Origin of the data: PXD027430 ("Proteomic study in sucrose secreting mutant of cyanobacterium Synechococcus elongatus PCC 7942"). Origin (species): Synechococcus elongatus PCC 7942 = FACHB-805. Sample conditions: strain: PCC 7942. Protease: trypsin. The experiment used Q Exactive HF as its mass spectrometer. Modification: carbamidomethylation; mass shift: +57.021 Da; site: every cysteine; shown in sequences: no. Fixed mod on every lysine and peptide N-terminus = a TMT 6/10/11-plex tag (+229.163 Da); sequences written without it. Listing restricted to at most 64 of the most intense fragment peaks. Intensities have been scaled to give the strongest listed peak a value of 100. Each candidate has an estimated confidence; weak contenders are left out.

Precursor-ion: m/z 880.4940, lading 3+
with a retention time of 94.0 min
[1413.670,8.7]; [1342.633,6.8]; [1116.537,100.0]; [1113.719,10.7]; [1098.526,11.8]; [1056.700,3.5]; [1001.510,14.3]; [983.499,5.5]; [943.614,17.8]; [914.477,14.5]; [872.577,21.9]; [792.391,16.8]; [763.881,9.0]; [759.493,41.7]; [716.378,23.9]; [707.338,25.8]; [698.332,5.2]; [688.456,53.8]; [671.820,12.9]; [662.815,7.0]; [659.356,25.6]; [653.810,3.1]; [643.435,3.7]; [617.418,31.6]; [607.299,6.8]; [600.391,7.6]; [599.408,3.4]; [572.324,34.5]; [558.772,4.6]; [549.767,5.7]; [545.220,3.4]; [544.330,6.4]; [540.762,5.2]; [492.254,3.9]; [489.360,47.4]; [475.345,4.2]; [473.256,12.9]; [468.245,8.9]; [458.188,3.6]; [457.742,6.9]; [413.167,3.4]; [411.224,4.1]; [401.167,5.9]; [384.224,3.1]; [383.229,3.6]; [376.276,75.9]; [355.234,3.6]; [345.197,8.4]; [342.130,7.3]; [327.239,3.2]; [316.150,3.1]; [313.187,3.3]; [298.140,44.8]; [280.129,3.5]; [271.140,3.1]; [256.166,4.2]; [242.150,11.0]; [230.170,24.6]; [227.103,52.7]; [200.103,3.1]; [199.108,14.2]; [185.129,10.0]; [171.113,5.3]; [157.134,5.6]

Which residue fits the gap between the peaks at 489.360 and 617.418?
The peaks are 128.058 apart, matching glutamine (Q) with residue mass 128.059.

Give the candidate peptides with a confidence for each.
DQVSGPTSDPEALGLALAAQLK - near certain, 99%

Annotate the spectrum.
157.13 internal AL-28; 171.11 internal LG; 185.13 internal AL; 199.11 internal PT; 200.10 internal AQ; 227.10 internal PE; 230.17 tag ion; 242.15 internal QL; 256.17 internal ALA; 271.14 internal AAQ; 280.13 internal PEA-18; 298.14 internal PEA; 313.19 internal AQL; 342.13 internal DPE; 345.20 b1; 355.23 internal ALGL; 376.28 y1; 384.22 internal LAAQ; 401.17 internal PTSD; 411.22 internal PEAL; 413.17 internal DPEA; 468.25 internal PEALG; 473.26 b2; 489.36 y2; 544.33 a3; 572.32 b3; 599.41 y3-18; 600.39 y3-17; 617.42 y3; 659.36 b4; 688.46 y4; 716.38 b5; 759.49 y5; 872.58 y6; 914.48 b7; 943.61 y7; 983.50 b8-18; 1001.51 b8; 1056.70 y8; 1098.53 b9-18; 1113.72 y9; 1116.54 b9; 1342.63 b11; 1413.67 b12

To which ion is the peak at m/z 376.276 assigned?
m/z 376.276 is due to y1, that is, the last residue (K), charge 1+.

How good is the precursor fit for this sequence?
m/z calculated: 880.4934. Resulting error: +0.7 ppm.

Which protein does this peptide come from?
Porphobilinogen deaminase (hemC, Q31PM2), residues 280 to 301 (other genes whose proteins hold it: 1).

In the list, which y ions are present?
y1, y2, y3, y4, y5, y6, y7, y8 and y9.